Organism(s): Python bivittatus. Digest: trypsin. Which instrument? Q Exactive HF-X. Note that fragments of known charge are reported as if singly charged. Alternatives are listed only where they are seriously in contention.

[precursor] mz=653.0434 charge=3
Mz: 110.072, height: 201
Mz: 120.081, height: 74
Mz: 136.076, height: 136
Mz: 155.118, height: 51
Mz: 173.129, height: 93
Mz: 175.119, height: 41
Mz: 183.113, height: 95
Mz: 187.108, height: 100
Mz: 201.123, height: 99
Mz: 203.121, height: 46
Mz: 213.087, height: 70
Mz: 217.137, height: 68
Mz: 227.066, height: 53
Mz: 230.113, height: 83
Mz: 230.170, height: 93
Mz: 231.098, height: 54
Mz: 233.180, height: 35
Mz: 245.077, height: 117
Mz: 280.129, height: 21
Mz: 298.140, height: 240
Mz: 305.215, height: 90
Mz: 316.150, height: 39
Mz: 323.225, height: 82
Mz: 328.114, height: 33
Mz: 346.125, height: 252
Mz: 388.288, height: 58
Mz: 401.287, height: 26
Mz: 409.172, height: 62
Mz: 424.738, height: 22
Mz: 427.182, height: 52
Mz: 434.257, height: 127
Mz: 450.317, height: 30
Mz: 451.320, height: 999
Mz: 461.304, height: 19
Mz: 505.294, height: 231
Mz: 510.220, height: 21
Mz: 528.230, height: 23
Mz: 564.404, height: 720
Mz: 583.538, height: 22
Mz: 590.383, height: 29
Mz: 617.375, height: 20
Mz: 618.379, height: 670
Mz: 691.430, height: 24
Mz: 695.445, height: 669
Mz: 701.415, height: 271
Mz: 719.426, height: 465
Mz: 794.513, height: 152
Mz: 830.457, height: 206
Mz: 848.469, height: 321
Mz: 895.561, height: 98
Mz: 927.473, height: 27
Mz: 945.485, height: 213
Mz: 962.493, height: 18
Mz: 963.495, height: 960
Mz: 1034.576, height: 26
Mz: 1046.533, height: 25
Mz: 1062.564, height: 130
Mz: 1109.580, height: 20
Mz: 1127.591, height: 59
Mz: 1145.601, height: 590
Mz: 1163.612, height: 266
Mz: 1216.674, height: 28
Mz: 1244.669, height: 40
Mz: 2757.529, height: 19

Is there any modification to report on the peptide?
Yes. To be listed: a TMTpro tag on the N-terminus and a TMTpro tag on K12.

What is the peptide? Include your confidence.
(+304.21)-EALTEDVTVMIK(+304.21)
Conf.: 0.99

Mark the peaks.
- 451.32: y(1)
- 564.40: y(2)
- 695.45: y(3)
- 794.51: y(4)
- 895.56: y(5)
- 434.26: b(1)
- 505.29: b(2)
- 618.38: b(3)
- 719.43: b(4)
- 848.47: b(5)
- 963.50: b(6)
- 1062.56: b(7)
- 1163.61: b(8)
- 701.42: b(4)-H2O
- 830.46: b(5)-H2O
- 945.49: b(6)-H2O
- 1145.60: b(8)-H2O
- 1244.67: b(9)-H2O
- 590.38: a(3)
- 691.43: a(4)
- 1034.58: a(7)
- 173.13: int. VT-CO
- 183.11: int. VT-H2O
- 201.12: int. VT
- 213.09: int. TE-H2O
- 227.07: int. ED-H2O
- 231.10: int. TE
- 245.08: int. ED
- 298.14: int. DVT-H2O
- 316.15: int. DVT
- 328.11: int. TED-H2O
- 346.13: int. TED
- 305.22: tag ion

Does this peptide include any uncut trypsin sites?
No, none.

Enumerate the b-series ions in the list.
b1, b2, b3, b4, b5, b6, b7 and b8.